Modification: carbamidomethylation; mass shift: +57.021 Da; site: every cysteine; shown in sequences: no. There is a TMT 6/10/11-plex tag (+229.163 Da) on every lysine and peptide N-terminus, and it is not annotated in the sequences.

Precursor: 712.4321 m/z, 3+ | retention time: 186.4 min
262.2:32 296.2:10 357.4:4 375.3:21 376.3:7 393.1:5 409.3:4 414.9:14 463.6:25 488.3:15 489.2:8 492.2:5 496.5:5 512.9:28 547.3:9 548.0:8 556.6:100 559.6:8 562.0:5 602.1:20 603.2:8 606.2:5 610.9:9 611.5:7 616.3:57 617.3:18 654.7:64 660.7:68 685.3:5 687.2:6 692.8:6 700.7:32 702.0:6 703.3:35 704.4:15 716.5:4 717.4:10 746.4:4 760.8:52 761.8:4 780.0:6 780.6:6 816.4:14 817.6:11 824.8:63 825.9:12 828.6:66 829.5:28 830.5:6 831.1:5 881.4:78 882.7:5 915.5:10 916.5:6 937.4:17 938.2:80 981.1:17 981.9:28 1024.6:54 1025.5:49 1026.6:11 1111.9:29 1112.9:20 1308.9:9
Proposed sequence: DWALLPVPVVLSGALLSR
Chance of being right: 0.99
Modified residues: only the fixed ones; Precursor error: +1.3 ppm; Share of listed intensity explained: 68%; Backbone bonds with an ion: 12 of 17; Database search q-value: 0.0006; Source protein: Uncharacterized protein (PAPYR_1425, A0ABQ8USX0); Protein positions: 680-697; Observed mass: 2134.274 Da
Fragment annotation: 262.2: y2; 375.3: y3; 376.3: y3+i; 414.9: b5^2; 488.3: y4; 512.9: b7^2; 547.3: y11-H2O^2; 556.6: y11^2; 559.6: y5; 602.1: b9-H2O^2 or b3; 606.2: y12^2; 610.9: b9^2; 616.3: y6; 617.3: y6+i; 654.7: y13^2; 660.7: b10^2; 685.3: y7-H2O; 703.3: y7; 704.4: y7+i; 717.4: b11^2; 760.8: b12^2; 780.0: b13-H2O^2; 816.4: y8; 824.8: b14^2; 828.6: b5; 829.5: b5+i; 881.4: b15^2; 915.5: y9; 916.5: y9+i; 981.1: b17^2; 1024.6: b7

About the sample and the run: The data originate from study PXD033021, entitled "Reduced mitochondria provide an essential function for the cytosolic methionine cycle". The origin of the sample is Paratrimastix pyriformis. Experimental condition: material: cells; tmt channels: differential centrifugation subcellular fractions (LOPIT). Digestion: trypsin. Spectra from Orbitrap Fusion, fragmentation method CID. Fragment m/z values are accurate only to about 0.5.